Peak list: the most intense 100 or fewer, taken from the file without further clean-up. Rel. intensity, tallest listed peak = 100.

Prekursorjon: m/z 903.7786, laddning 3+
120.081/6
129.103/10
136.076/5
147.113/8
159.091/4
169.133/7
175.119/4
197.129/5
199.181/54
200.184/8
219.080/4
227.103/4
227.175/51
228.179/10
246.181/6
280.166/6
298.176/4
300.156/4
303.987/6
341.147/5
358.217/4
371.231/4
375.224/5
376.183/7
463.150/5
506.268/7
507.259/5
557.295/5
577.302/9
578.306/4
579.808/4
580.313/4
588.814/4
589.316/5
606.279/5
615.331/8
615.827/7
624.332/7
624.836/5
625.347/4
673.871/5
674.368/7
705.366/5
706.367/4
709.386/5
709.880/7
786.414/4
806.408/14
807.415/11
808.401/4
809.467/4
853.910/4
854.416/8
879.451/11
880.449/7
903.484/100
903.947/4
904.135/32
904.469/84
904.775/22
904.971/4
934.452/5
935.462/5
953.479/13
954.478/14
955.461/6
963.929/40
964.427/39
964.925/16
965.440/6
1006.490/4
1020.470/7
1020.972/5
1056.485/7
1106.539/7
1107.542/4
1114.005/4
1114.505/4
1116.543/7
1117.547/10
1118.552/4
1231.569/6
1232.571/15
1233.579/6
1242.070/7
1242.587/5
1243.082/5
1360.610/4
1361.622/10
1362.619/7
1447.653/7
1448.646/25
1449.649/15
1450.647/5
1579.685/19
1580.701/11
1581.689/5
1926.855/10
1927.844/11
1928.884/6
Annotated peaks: 175.12 = y1 +R | 809.47 = y6 | 1926.86 = y15 | 963.93 = y15^2 | 1020.47 = y16^2 +L | 1242.07 = y21^2 | 227.18 = b2 +IL | 371.23 = b4 +GS | 199.18 = a2 | 300.16 = int. LDA | 136.08 = immonium Y | 200.18 = a2 iso1 | 228.18 = b2 iso1 | 964.43 = y15^2 iso1 | 964.93 = y15^2 iso2 | 1020.97 = y16^2 iso1 | 1927.84 = y15 iso1
Best match: ILGSLDALPMEEEEEEDKYMLVR
How sure: firm
Could also be: none
Formula: C117H189N27O42S2
Mass error: +7.9 ppm
Intensity explained: 27%
Bond coverage: 6 of 22
Protein match: Cell division cycle-associated protein 7 (CDCA7, Q9BWT1)
Residues: 187-209
Organism: Homo sapiens
Order not shown by the fragments: G3-S4, L5-A7, P9-D17, K18-V22
Apparently also in the isolation window: LLMSEDYFTQAMEVK/2 at m/z 902.94, with 147.11 = y1 | 246.18 = y2 | 358.22 = b3 | 375.22 = y3 | 506.27 = y4 | 577.30 = y5 | 806.41 = y7 | 953.48 = y8 | 1116.54 = y9 | 1231.57 = y10 | 1360.61 = y11

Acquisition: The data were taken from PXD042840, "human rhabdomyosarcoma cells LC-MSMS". Material from Homo sapiens was analysed. Proteins were subjected to digestion with trypsin. MS/MS on Q Exactive HF, fragmentation by HCD.